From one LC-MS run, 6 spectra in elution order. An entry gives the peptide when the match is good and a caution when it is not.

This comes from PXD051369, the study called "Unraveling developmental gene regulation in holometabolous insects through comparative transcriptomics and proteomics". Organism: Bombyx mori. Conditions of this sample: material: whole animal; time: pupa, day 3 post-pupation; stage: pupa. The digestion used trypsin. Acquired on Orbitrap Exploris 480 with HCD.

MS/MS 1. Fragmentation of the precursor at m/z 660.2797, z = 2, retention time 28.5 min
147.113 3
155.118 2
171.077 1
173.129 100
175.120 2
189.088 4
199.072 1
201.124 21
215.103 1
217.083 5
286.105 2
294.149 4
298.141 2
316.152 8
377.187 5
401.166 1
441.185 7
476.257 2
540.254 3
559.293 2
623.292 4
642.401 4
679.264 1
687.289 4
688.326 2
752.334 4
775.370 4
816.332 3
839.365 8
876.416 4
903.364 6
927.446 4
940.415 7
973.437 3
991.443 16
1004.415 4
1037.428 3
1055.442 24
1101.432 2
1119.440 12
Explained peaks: 147.113 (y1+ +K), 441.185 (y3+ +MM(+31.99)), 540.254 (y4+ +V), 687.289 (y5+ +M(+15.99)), 816.332 (y6+ +E), 903.364 (y7+ +S), 1004.415 (y8+ +T), 1119.440 (y9+ +D), 201.124 (b2+ +TV), 316.152 (b3+ +D), 623.292 (y5-CH4SO+), 752.334 (y6-CH4SO+), 839.365 (y7-CH4SO+), 940.415 (y8-CH4SO+), 1055.442 (y9-CH4SO+), 1101.432 (y9-H2O+), 298.141 (b3-H2O+), 173.129 (a2+), 171.077 (internal TS-H2O), 189.088 (internal TS), 199.072 (internal DT-H2O), 215.103 (internal VD), 217.083 (internal DT)
Candidate: TVDTSEM(+15.99)VMM(+31.99)K
Confidence in the match: uncertain
Also possible: TVDTSEM(+15.99)VM(+31.99)MK (uncertain)
The site of the modification is ambiguous.

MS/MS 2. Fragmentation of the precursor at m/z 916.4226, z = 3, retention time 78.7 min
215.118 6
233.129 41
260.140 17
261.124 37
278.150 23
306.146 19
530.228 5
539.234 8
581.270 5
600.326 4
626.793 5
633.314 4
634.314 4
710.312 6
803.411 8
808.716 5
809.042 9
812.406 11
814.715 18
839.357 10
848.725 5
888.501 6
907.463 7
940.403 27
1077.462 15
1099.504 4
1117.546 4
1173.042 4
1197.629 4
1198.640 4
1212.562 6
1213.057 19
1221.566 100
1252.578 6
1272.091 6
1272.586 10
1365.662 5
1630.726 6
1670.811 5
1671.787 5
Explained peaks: 581.270 (y4+), 710.312 (y5+ +E), 839.357 (y6+ +E), 940.403 (y7+ +T), 1077.462 (y8+ +H), 539.234 (y8++), 1630.726 (y12+), 1099.504 (y17++), 1173.042 (y18++ +F), 1221.566 (y19++ +P), 814.715 (y19+++), 1272.091 (y20++ +T), 306.146 (b2+ +(+57.02)-FT), 1117.546 (b9+), 1670.811 (b13+), 530.228 (y8-H2O++), 1212.562 (y19-H2O++), 1213.057 (y19-NH3++), 278.150 (a2+), 600.326 (internal PFAQR), 1272.586 (y20++ iso1)
Candidate: (+57.02)-FTPFAQRPDYYNLHTEENYER
Confidence in the match: probable
Also possible: none

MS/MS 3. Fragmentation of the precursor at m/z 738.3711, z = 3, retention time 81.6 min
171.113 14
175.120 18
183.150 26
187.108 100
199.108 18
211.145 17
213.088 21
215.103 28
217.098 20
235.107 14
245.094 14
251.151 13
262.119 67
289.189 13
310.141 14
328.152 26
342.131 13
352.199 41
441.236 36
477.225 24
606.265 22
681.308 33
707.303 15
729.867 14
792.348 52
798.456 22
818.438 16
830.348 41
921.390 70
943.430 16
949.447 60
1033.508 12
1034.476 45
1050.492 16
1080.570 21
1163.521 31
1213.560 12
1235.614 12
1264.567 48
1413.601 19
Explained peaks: 289.189 (y3+ +AAK), 1080.570 (y10+), 215.103 (b2+ +DV), 1033.508 (b19++), 187.108 (a2+)
Candidate: DVFNSDVQNIDFSKNTVAAK at M+1
Confidence in the match: uncertain
Also possible: none

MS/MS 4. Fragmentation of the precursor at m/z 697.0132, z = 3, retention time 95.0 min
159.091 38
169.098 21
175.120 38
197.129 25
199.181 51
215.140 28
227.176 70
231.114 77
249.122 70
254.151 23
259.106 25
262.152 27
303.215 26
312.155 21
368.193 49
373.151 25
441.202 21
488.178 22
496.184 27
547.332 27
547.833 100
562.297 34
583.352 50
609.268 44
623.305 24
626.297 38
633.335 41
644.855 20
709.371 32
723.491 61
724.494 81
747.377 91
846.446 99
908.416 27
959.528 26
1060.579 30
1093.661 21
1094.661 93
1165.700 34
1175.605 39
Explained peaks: 303.215 (y2+ +RK), 562.297 (y5+ +SGD), 633.335 (y6+ +A), 747.377 (y7+ +N), 846.446 (y8+ +V), 959.528 (y9+ +I), 1060.579 (y10+ +T), 1175.605 (y11+ +D), 644.855 (y12++ +L), 709.371 (y13++ +E), 488.178 (b4+), 259.106 (b2-H2O+), 373.151 (b3-H2O+), 249.122 (a2+)
Candidate: EFND(-18.01)ALELDTIVNASGDRK
Confidence in the match: favoured
Also possible: E(-18.01)FNDALELDTIVNASGDRK (outside chance)
The site of the modification is ambiguous.

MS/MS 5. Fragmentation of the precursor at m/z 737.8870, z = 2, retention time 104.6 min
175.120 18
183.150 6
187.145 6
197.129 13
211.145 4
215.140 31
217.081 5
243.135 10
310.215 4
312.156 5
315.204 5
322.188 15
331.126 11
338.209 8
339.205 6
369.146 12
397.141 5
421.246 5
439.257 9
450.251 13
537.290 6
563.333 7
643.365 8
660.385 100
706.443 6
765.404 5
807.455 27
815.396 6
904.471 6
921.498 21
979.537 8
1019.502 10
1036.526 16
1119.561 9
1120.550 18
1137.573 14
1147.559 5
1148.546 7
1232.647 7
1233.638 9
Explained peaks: 175.120 (y1+ +R), 322.188 (y2+ +F), 450.251 (y3+ +Q), 563.333 (y4+ +I), 660.385 (y5+ +P), 807.455 (y6+ +F), 921.498 (y7+ +N), 1036.526 (y8+ +D), 1119.561 (y9+ +T(-18.01)), 1232.647 (y10+ +I), 243.135 (b2+ +EI), 439.257 (b4+ +IT(-18.01)), 815.396 (b7+ +DNF), 643.365 (y5-NH3+), 904.471 (y7-NH3+), 1019.502 (y8-NH3+), 338.209 (b3-H2O+), 421.246 (b4-H2O+), 215.140 (a2+), 183.150 (internal PI-CO), 197.129 (internal IT(-18.01)), 211.145 (internal PI), 310.215 (internal IIT(-18.01)), 312.156 (internal IT(-18.01)D), 339.205 (internal PIQ)
Candidate: EIIT(-18.01)DNFPIQFR
Confidence in the match: uncertain
Also possible: E(-18.01)IITDNFPIQFR (outside chance)
The site of the modification is ambiguous.

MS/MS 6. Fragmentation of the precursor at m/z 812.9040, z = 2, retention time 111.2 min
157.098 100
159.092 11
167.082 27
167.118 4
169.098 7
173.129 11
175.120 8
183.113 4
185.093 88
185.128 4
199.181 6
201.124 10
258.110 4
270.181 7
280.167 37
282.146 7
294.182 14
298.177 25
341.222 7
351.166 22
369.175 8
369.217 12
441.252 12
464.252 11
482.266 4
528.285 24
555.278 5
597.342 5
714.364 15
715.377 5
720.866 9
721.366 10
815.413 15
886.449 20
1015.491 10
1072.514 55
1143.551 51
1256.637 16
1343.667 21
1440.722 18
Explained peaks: 294.182 (y2+ +FK), 441.252 (y3+ +F), 528.285 (y4+ +S), 714.364 (y5+ +W), 815.413 (y6+ +T), 886.449 (y7+ +A), 1015.491 (y8+ +E), 1072.514 (y9+ +G), 1143.551 (y10+ +A), 1256.637 (y11+ +L), 1343.667 (y12+ +S), 1440.722 (y13+ +P), 720.866 (y13++), 185.093 (b2+ +(+26.02)-SA), 282.146 (b3+ +P), 369.175 (b4+ +S), 482.266 (b5+ +L), 167.082 (b2-H2O+), 351.166 (b4-H2O+), 464.252 (b5-H2O+), 157.098 (a2+), 169.098 (internal AP), 173.129 (internal SL-CO), 183.113 (internal SL-H2O), 185.128 (internal LA), 201.124 (internal SL), 258.110 (internal AGE), 280.167 (internal PSL-H2O), 298.177 (internal PSL), 369.217 (internal APSL), 555.278 (internal PSLAGE), 159.092 (immonium W), 721.366 (y13++ iso1)
Candidate: (+26.02)-SAPSLAGEATWSFFK
Confidence in the match: favoured
Also possible: none